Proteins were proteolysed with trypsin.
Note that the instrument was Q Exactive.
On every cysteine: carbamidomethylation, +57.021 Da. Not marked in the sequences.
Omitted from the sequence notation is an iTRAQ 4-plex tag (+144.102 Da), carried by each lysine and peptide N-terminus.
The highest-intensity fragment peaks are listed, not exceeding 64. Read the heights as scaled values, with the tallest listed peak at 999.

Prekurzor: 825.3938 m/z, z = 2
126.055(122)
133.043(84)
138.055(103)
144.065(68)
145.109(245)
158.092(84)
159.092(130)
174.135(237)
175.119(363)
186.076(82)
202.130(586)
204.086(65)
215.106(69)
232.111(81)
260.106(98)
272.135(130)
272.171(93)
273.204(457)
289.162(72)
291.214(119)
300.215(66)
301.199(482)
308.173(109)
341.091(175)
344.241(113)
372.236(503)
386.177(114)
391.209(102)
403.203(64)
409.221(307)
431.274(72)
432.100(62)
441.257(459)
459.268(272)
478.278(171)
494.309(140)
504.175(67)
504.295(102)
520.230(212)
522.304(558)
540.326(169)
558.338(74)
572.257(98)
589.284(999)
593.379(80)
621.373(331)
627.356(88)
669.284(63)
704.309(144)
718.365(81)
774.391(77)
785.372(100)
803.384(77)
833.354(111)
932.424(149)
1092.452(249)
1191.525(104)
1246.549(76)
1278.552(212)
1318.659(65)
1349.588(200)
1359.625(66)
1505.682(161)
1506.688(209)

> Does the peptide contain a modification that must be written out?
None to report.

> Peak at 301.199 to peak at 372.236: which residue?
The gap amounts to 71.037; the matching residue is alanine (A) at residue mass 71.037.

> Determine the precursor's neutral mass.
1648.773 Da, found by subtracting 1.00728 from the m/z and multiplying the difference by 2.

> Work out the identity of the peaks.
175.119 [y1 +R]; 289.162 [y2 +N]; 403.203 [y3 +N]; 589.284 [y4 +W]; 704.309 [y5 +D]; 833.354 [y6 +E]; 932.424 [y7 +V]; 1092.452 [y8 +C]; 1191.525 [y9 +V]; 1278.552 [y10 +S]; 1349.588 [y11 +A]; 202.130 [b1 +G]; 301.199 [b2 +V]; 372.236 [b3 +A]; 459.268 [b4 +S]; 558.338 [b5 +V]; 718.365 [b6 +C]; 158.092 [y1-NH3]; 272.135 [y2-NH3]; 386.177 [y3-NH3]; 572.257 [y4-NH3]; 441.257 [b4-H2O]; 540.326 [b5-H2O]; 174.135 [a1]; 273.204 [a2]; 344.241 [a3]; 431.274 [a4]; 232.111 [VC-CO internal]; 260.106 [VC internal]; 504.175 [CVED internal]; 133.043 [imm C(cam)]; 159.092 [imm W]; 145.109 [intact tag]

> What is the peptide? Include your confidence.
GVASVCVEDWNNR (0.99)